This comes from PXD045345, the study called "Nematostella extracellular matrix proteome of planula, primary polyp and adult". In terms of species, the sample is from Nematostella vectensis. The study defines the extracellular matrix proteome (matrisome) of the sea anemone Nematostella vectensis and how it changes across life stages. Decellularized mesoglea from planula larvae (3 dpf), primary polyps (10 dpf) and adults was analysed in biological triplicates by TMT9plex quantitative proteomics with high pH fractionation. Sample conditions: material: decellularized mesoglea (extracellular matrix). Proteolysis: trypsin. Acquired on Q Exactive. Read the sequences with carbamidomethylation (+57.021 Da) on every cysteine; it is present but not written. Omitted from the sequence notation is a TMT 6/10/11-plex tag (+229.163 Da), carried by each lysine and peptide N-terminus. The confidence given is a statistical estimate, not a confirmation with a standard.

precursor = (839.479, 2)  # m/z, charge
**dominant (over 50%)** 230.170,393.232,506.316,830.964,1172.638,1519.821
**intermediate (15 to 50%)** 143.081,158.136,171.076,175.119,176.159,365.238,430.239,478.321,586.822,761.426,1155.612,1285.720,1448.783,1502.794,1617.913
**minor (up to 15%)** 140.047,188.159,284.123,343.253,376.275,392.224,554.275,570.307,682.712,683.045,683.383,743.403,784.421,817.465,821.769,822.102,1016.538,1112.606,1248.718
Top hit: YLPQCKPTGR (very likely)
Modifications: only the fixed ones; Formula: C69[13C]8H126N18[15N]2O19S; Theoretical neutral mass: 1676.9438 Da; Organism: Nematostella vectensis; Neutral mass: 1676.943 Da
Fragment annotation: 175.12 [y1+]; 430.24 [y4+]; 1172.64 [y8+]; 586.82 [y8++]; 1285.72 [y9+]; 393.23 [b1+]; 506.32 [b2+]; 1248.72 [b6+]; 1155.61 [y8-NH3+]; 365.24 [a1+]; 478.32 [a2+]; 830.96 [parent-NH3++]; 743.40 [internal PQCK]; 230.17 [whole tag]